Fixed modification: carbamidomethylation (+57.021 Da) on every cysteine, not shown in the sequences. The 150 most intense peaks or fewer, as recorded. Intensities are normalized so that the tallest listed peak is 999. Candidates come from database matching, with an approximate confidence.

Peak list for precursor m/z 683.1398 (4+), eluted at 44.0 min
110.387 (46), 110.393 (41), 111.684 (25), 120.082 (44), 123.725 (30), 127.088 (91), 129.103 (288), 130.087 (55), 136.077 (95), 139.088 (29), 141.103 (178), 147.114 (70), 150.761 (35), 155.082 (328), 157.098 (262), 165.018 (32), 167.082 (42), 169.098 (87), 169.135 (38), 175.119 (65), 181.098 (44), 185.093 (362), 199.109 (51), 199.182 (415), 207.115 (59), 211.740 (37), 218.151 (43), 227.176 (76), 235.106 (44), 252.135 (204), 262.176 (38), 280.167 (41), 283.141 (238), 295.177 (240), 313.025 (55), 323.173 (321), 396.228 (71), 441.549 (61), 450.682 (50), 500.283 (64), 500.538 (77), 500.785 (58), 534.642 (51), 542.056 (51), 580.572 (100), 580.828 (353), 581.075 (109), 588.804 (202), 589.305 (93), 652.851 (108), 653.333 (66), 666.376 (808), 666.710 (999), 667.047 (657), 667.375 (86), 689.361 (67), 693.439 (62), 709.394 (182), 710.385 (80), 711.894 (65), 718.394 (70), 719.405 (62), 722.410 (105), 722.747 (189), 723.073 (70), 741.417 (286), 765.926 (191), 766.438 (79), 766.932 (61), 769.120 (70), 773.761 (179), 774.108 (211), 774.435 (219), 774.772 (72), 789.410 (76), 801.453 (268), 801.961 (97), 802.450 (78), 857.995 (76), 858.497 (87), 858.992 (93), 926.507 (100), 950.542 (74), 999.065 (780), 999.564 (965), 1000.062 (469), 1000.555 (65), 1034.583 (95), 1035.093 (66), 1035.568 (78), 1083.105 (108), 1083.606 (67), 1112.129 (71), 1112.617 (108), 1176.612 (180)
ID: LLPSPGPAPGQIALLKFSSHRAAAMAK
Match confidence: secure, 99%
Chemical formula: C124H205N35O32S
Precursor mass error: +3.3 ppm
Matched intensity: 73%
Bonds covered: 14 of 26
Protein match: Dead end protein homolog 1 (DND1, Q8IYX4)
Location: 170-196
Assigned peaks:
mz,ion
666.710,y19^3 iso1
999.564,y19^2 iso1
666.376,y19^3
999.065,y19^2
667.047,y19^3 iso2
1000.062,y19^2 iso2
199.182,a2
185.093,internal PS
155.082,internal PG
323.173,internal PGPA
129.103,y1-H2O
741.417,y22^3
801.453,y15^2
157.098,internal PS-CO
283.141,internal PGQ
252.135,internal PGP
588.804,y11^2
722.747,y21^3 iso1
709.394,y13^2
1176.612,y11
773.761,y23^3
141.103,internal PA-CO
1083.105,y21^2
652.851,y12^2
722.410,y21^3
801.961,y15^2 iso1
1034.583,y20^2
858.992,y16^2 iso2
589.305,y11^2 iso1
127.088,internal PG-CO
169.098,internal PA
858.497,y16^2 iso1
667.375,y19^3 iso3
227.176,b2
857.995,y16^2
950.542,y18^2
396.228,internal PGQI
147.114,y1
1083.606,y21^2 iso1
1035.093,y20^2 iso1
130.087,y1-NH3
534.642,y15^3
120.082,F immonium
218.151,y2
167.082,internal PS-H2O

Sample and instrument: The sample was taken from Homo sapiens. Protease: trypsin. MS2 fragmentation method: HCD.